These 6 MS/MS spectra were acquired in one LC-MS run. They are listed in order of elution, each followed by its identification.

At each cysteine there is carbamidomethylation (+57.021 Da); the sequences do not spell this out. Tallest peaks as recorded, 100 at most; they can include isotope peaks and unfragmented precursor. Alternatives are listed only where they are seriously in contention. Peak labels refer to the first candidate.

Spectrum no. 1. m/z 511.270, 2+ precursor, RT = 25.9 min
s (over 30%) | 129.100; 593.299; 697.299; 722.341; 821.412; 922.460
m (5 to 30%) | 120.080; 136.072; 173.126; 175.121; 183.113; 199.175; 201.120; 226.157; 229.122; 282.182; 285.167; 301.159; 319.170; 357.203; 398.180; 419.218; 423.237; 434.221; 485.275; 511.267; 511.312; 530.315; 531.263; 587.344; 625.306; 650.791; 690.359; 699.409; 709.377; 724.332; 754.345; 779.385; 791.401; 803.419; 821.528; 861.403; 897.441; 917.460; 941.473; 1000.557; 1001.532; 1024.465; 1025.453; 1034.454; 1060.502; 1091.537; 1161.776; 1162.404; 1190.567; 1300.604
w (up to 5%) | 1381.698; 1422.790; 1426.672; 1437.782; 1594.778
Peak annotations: {"175.121": "y1", "593.299": "y5", "722.341": "y6", "821.412": "y7", "922.460": "y8", "201.120": "b2", "183.113": "b2-H2O", "282.182": "b3-H2O", "173.126": "a2", "511.267": "precursor 2+", "120.080": "immonium F"}
Sequence: VTVESFSPR
Certainty: near certain, 99%
Elemental formula: C45H72N12O15; Backbone bonds with an ion: 5 of 8; Residues the ladder does not order: S5-P8

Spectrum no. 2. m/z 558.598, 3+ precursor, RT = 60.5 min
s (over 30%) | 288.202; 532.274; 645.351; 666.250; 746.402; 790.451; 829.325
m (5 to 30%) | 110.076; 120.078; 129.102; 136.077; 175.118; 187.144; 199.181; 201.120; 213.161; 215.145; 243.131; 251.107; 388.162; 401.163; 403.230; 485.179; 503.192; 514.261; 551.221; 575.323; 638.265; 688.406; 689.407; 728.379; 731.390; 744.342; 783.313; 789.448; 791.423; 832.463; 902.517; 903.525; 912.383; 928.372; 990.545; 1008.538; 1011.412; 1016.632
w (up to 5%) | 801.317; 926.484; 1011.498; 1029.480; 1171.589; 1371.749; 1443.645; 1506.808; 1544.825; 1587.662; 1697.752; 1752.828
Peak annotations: {"175.118": "y1", "288.202": "y2", "403.230": "y3", "532.274": "y4", "645.351": "y5", "746.402": "y6", "1008.538": "y8", "1171.589": "y9", "503.192": "b4", "666.250": "b5", "829.325": "b6", "928.372": "b7", "514.261": "y4-H2O", "728.379": "y6-H2O", "990.545": "y8-H2O", "485.179": "b4-H2O", "1011.412": "b8-H2O", "251.107": "a2", "801.317": "a6", "243.131": "internal IE", "388.162": "internal YSH", "551.221": "internal YSHY", "136.077": "immonium Y"}
Sequence: DYSHYYVTIEDLR
Certainty: near certain, 99%
Elemental formula: C76H108N18O25; Backbone bonds with an ion: 9 of 12; Residues the ladder does not order: D1-H4

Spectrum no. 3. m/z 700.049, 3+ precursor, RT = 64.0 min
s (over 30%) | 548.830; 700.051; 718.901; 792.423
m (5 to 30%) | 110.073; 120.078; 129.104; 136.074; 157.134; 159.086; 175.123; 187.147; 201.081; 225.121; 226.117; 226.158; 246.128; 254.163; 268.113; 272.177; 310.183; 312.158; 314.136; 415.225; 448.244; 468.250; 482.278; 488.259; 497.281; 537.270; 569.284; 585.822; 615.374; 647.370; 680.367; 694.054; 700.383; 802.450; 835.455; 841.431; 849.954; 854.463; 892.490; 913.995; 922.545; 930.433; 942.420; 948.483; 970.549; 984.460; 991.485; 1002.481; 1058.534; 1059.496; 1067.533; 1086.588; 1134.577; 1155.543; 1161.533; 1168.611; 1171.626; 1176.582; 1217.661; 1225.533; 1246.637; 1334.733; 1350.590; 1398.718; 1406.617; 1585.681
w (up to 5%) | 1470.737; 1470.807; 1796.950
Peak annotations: {"615.374": "y5", "548.830": "y9 2+", "718.901": "y13 2+", "792.423": "y14 2+", "849.954": "y15 2+", "913.995": "y16 2+", "970.549": "y17 2+", "1002.481": "b10", "841.431": "y15-NH3 2+", "497.281": "b5-H2O", "984.460": "b10-H2O", "694.054": "precursor-H2O 3+", "700.051": "precursor 3+", "482.278": "internal DPLR", "700.383": "precursor 3+ 13C"}
Sequence: GTIKDFPGADPLRDVEVLR
Certainty: very likely, 90%
Elemental formula: C93H152N26O29; Backbone bonds with an ion: 7 of 18; Residues the ladder does not order: G1-T2, P7-D10, P11-D14, V15-R19

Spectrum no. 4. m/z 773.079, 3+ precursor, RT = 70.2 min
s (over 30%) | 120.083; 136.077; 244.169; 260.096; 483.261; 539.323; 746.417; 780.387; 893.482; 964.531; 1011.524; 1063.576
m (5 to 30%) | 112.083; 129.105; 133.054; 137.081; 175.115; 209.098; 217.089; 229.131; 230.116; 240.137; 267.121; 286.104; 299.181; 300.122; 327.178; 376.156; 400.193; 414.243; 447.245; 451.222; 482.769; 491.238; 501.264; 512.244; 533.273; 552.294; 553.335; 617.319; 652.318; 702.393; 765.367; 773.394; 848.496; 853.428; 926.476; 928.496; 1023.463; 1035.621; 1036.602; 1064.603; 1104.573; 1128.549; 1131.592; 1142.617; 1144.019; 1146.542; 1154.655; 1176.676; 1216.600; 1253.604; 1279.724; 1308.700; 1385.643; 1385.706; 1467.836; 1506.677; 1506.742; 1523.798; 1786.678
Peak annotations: {"244.169": "y2", "746.417": "y8", "780.387": "b7", "893.482": "b8", "447.245": "b8 2+", "964.531": "b9", "482.769": "b9 2+", "1063.576": "b10", "1176.676": "b11", "300.122": "internal PSD", "136.077": "immonium Y"}
Sequence: RQPVPSDIAVIMYTSGSTGIPK
Certainty: very likely, 90%
Elemental formula: C102H169N27O32S; Backbone bonds with an ion: 7 of 21; Residues the ladder does not order: R1-D7, M12-T14, S15-I20, P21-K22

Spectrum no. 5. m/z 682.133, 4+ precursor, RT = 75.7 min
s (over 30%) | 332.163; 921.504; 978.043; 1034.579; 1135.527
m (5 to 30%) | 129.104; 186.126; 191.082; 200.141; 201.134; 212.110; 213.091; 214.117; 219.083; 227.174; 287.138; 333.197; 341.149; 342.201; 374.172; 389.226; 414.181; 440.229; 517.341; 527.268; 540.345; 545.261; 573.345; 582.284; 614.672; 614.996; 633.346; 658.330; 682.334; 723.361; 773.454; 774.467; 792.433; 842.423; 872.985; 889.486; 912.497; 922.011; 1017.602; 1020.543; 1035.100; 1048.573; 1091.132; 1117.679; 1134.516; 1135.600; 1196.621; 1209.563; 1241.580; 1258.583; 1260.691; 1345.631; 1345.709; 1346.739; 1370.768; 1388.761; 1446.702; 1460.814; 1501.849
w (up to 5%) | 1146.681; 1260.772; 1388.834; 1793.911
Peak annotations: {"517.341": "y4", "1017.602": "y9", "573.345": "y10 2+", "1260.691": "y11", "1388.761": "y12", "1501.849": "y13", "872.985": "y15 2+", "921.504": "y16 2+", "614.672": "y16 3+", "978.043": "y17 2+", "1034.579": "y18 2+", "1091.132": "y19 2+", "214.117": "b2", "1370.768": "y12-H2O", "912.497": "y16-H2O 2+", "414.181": "b4-H2O", "527.268": "b5-H2O", "186.126": "a2", "227.174": "internal LI", "332.163": "internal SML", "582.284": "internal PNEIQ", "922.011": "y16 2+ 13C"}
Sequence: NVSMLIILPNEIQDKTTGLQKLEK
Certainty: near certain, 99%
Elemental formula: C120H209N31O38S; Backbone bonds with an ion: 12 of 23; Residues the ladder does not order: N1-V2, S3-L5, N10-E11, T16-Q20, K21-K24

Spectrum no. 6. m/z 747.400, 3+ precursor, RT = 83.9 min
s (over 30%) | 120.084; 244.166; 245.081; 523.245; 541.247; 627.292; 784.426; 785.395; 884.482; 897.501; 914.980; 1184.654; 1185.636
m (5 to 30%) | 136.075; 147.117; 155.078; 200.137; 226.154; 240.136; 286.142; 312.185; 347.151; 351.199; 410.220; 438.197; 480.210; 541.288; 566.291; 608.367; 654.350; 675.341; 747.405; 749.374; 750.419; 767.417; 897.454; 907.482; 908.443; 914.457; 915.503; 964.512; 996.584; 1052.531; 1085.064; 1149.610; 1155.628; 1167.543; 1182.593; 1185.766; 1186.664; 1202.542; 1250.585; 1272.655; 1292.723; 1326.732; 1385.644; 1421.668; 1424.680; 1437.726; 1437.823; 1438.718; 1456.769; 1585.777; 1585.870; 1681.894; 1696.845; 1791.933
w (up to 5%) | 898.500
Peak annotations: {"244.166": "y2", "784.426": "y7", "897.501": "y8", "996.584": "y9", "1437.823": "y13", "1681.894": "y15", "914.980": "y16 2+", "964.512": "y17 2+", "1085.064": "y20 2+", "1456.769": "b14", "226.154": "y2-H2O", "654.350": "y12-NH3 2+", "898.500": "y8 13C"}
Sequence: ASGPVFDELAEKVIPNLTDPK
Certainty: very likely, 90%
Elemental formula: C101H162N24O33; Backbone bonds with an ion: 9 of 20; Residues the ladder does not order: S2-P4, D7-E8, L9-K12, P15-D19, P20-K21

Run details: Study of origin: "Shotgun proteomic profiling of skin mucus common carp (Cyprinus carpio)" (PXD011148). Taxon: Cyprinus carpio. The study examines how common carp skin mucus proteins change after exposure to the ciliate parasite Ichthyophthirius multifiliis. Fish were exposed by cohabitation with naturally infected gourami, and their skin mucus was sampled at 1 and 9 days post-exposure, alongside non-exposed controls (3 fish per group). The sample: material: skin mucus; treatment: Ichthyophthirius multifiliis exposure by cohabitation; time: 9 days post-exposure; group: exposed 9 days. The protein sample was treated with trypsin for digestion. Acquired on TripleTOF 5600.